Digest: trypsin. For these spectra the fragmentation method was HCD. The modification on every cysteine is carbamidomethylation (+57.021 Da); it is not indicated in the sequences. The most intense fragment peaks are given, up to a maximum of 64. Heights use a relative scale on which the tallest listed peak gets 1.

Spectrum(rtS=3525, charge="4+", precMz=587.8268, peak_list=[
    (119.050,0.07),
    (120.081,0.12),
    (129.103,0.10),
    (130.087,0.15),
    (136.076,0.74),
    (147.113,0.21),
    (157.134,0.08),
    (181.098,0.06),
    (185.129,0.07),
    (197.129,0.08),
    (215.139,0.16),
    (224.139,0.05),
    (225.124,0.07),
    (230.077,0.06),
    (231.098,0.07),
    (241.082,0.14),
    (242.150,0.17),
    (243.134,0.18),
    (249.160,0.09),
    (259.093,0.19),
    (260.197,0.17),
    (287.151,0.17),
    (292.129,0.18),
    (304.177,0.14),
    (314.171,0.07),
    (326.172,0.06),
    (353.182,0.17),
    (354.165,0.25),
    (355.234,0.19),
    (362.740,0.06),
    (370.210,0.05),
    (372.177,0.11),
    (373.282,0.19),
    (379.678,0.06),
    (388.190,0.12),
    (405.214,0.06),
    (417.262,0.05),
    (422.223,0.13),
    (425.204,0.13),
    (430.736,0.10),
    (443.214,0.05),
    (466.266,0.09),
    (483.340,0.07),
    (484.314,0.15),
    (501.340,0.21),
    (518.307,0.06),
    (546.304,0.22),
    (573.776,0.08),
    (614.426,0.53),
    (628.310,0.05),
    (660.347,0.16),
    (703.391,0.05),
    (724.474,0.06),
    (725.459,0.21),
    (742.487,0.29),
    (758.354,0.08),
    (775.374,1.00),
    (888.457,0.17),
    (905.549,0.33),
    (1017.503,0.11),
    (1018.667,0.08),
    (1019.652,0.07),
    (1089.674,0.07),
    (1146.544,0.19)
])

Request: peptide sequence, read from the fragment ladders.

Precursor m/z 587.8268, charge 4+, neutral mass 2347.278 Da.

The y ions, taken from the C-terminus, build up from water plus a proton (19.018):
y1 147.113: +128.095 = K
y2 260.197: +113.084 = L/I
y3 373.282: +113.085 = L/I
y4 501.340: +128.058 = Q
y5 614.426: +113.086 = L/I
y6 742.487: +128.061 = Q
y7 905.549: +163.062 = Y
y9 1089.674: +184.125 = a gap consistent with A + L/I
Last y ion to whole peptide (MH+): 1258.61 = a stretch that the mass alone does not identify

Take a proton (1.007) as the start and read the b series from the N-terminus:
b2 304.177: +303.170 = a gap consistent with F + R
b3 417.262: +113.085 = L/I
b4 546.304: +129.042 = E
b5 660.347: +114.043 = N
b6 775.374: +115.027 = D
b7 888.457: +113.083 = L/I
b8 1017.503: +129.046 = E
b9 1146.544: +129.041 = E

Joining the ladders at b 1146.544 and y 1089.674: 113.07 = L/I

Result: (303.170 Da)LENDLEEL(184.125 Da)YQLQLLK, incomplete where a mass is shown. L is written for L/I.

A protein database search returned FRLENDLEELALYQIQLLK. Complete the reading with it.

303.170 = FR (calculated 303.170)
184.125 = AL (calculated 184.121)
The whole peptide comes to 2347.279 Da, against 2347.278 measured.

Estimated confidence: 0.99
Peak annotations: imm. F 120.081 | y1-H2O 129.103 | y1-NH3 130.087 | imm. Y 136.076 | y1 147.113 | internal-LA-CO 157.134 | internal-LA 185.129 | internal-LE-CO 215.139 | internal-LE-H2O 225.124 | internal-ND 230.077 | internal-EE-CO 231.098 | internal-EE-H2O 241.082 | internal-QI 242.150 | internal-LE 243.134 | internal-EE 259.093 | y2 260.197 | b2-NH3 287.151 | internal-YQ 292.129 | b2 304.177 | internal-ELA 314.171 | internal-LEE-H2O 354.165 | internal-IQL 355.234 | internal-QIQ 370.210 | internal-LEE 372.177 | y3 373.282 | b6-NH3++ 379.678 | b6++ 388.190 | internal-LYQ 405.214 | b3 417.262 | internal-EELA 443.214 | y4-NH3 484.314 | y4 501.340 | a4 518.307 | b4 546.304 | b9++ 573.776 | y5 614.426 | b5 660.347 | y6-NH3 725.459 | y6 742.487 | b6-NH3 758.354 | b6 775.374 | b7 888.457 | y7 905.549 | b8 1017.503 | y9 1089.674 | b9 1146.544